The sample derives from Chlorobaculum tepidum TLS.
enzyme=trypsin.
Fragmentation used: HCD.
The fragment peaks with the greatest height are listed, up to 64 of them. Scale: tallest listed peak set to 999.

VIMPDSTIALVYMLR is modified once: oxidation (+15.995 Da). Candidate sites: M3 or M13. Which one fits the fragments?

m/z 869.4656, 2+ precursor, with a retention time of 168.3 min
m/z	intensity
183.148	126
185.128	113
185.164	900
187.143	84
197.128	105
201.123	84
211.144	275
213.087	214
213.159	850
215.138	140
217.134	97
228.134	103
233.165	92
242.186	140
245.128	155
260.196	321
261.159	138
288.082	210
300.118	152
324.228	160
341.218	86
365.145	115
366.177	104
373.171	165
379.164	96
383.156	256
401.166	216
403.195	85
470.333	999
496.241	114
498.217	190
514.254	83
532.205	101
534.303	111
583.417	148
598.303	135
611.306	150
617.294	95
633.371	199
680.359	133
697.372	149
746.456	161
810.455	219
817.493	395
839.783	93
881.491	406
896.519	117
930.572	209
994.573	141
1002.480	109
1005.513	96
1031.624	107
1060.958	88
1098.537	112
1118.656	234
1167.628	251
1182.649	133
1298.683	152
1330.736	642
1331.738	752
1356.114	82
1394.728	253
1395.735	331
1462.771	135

Localization to M13 is in line with y6+ at 810.455, y7+ at 881.491 and y12+ at 1394.728; localization to M3 is not. The modification resides on M13; written in full, VIMPDSTIALVYM(ox)LR.

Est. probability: 99%
Fragment matches: {"185.164": "a2+", "213.159": "b2+", "300.118": "int PDS", "401.166": "int PDST", "514.254": "int PDSTI", "534.303": "y4-CH4SO+", "598.303": "y4+", "633.371": "y5-CH4SO+", "697.372": "y5+", "746.456": "y6-CH4SO+", "810.455": "y6+", "817.493": "y7-CH4SO+", "881.491": "y7+", "930.572": "y8-CH4SO+", "994.573": "y8+", "1031.624": "y9-CH4SO+", "1118.656": "y10-CH4SO+", "1182.649": "y10+", "1330.736": "y12-CH4SO+", "1331.738": "y12-CH4SO+ isotope", "1394.728": "y12+", "1395.735": "y12+ isotope"}